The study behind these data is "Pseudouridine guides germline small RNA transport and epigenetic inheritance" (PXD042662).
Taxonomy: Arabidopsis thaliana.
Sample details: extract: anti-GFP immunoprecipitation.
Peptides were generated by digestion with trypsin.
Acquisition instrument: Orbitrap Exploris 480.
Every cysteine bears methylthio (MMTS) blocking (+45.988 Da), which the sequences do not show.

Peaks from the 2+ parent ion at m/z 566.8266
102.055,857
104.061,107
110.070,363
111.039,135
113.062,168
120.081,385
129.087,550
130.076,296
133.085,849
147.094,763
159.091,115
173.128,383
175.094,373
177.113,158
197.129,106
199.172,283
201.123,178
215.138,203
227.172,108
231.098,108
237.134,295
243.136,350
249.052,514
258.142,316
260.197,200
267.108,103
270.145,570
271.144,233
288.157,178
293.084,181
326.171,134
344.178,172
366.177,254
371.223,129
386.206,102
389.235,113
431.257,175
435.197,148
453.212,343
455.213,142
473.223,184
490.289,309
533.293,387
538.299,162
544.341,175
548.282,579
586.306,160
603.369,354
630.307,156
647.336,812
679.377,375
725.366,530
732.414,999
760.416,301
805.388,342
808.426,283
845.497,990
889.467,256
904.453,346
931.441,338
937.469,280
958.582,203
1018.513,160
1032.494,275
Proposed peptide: SSLLEITEIK (confident, 99%)
Theoretical neutral mass: 1131.6387 Da; Share of listed intensity explained: 25%; Bond coverage: 7 of 9; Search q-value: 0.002; Observed mass: 1131.639 Da
Assignments: y2 = 260.197, y3 = 389.235, y4 = 490.289, y5 = 603.369, y6 = 732.414, y7 = 845.497, y8 = 958.582, b3 = 288.157, y3-H2O = 371.223, b3-H2O = 270.145, int. EITE = 473.223, Imm-E = 102.055